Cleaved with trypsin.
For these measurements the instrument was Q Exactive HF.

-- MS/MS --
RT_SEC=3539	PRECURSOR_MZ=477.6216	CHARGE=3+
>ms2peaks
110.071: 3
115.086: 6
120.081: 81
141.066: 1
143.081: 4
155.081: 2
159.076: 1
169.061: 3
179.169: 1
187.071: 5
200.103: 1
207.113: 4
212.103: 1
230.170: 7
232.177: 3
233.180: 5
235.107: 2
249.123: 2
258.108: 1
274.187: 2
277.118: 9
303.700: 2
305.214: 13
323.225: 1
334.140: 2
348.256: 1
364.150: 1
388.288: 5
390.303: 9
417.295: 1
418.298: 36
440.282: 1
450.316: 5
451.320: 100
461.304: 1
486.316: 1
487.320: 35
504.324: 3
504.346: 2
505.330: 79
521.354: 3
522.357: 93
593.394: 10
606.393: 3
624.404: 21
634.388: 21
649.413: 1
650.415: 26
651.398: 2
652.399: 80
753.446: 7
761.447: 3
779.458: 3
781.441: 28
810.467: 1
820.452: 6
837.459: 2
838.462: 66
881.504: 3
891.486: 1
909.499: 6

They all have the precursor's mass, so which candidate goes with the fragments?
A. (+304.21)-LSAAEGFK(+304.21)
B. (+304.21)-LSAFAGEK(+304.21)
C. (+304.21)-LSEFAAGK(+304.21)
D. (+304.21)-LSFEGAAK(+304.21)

D.

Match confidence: 99%
Interpreted peaks: 115.086 internal AA-CO, 120.081 imm. F, 143.081 internal AA, 159.076 internal EG-CO, 169.061 internal EG-H2O, 187.071 internal EG, 200.103 internal GAA, 207.113 internal SF-CO, 235.107 internal SF, 249.123 internal FE-CO, 258.108 internal EGA, 277.118 internal FE, 305.214 intact tag, 334.140 internal FEG, 364.150 internal SFE, 390.303 a_1, 418.298 b_1, 451.320 y_1, 487.320 b_2-H2O, 504.346 y_2-H2O, 505.330 b_2, 522.357 y_2, 593.394 y_3, 624.404 a_3, 634.388 b_3-H2O, 650.415 y_4, 652.399 b_3, 753.446 a_4, 761.447 y_5-H2O, 779.458 y_5, 781.441 b_4, 810.467 a_5, 820.452 b_5-H2O, 838.462 b_5, 881.504 a_6, 891.486 b_6-H2O, 909.499 b_6